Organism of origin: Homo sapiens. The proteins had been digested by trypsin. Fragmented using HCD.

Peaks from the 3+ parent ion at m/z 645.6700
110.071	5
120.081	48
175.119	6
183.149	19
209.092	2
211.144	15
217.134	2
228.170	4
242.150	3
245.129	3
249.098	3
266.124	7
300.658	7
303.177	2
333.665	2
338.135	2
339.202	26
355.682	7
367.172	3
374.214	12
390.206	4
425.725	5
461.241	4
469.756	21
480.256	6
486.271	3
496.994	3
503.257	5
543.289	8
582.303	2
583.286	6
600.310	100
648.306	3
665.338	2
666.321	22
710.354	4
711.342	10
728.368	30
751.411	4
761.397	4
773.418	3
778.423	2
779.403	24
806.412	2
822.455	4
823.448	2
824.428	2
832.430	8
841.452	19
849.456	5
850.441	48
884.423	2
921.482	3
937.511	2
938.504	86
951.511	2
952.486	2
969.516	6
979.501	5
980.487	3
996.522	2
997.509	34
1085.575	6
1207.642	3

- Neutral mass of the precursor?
  Evaluating 3 × (m/z − 1.00728) gives 1933.988 Da.

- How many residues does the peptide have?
  17 residues.

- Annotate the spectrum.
  y1 175.119 | y2 303.177 | y3 374.214 | y4 503.257 | y5 600.310 | y5^2 300.658 | y6 728.368 | y7 841.452 | y8 938.504 | y8^2 469.756 | y9 1085.575 | y9^2 543.289 | b2 266.124 | b3 367.172 | b4 480.256 | b6 666.321 | b6^2 333.665 | b7 779.403 | b7^2 390.206 | b8 850.441 | b8^2 425.725 | b9 997.509 | b11 1207.642 | y5-18 582.303 | y5-17 583.286 | y6-18 710.354 | y6-17 711.342 | y6-18^2 355.682 | y7-18 823.448 | y7-17 824.428 | y8-17 921.482 | y8-17^2 461.241 | b2-17 249.098 | b6-18 648.306 | b7-18 761.397 | b8-18 832.430 | b9-18 979.501 | b9-17 980.487 | a7 751.411 | a9 969.516 | int. PL-28 183.149 | int. PL 211.144 | int. FP-28 217.134 | int. LQ 242.150 | int. FP 245.129 | int. PLQ 339.202 | int. FPLQ 486.271 | imm. H 110.071 | imm. F 120.081

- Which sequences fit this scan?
  1. HQTLQ[Deamidated]GLAFPLQPEAQR - 90%

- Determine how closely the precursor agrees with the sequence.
  That is an error of -6.6 ppm, since the calculated m/z is 645.6743.

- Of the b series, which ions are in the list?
  b2, b3, b4, b6, b7, b8, b9 and b11.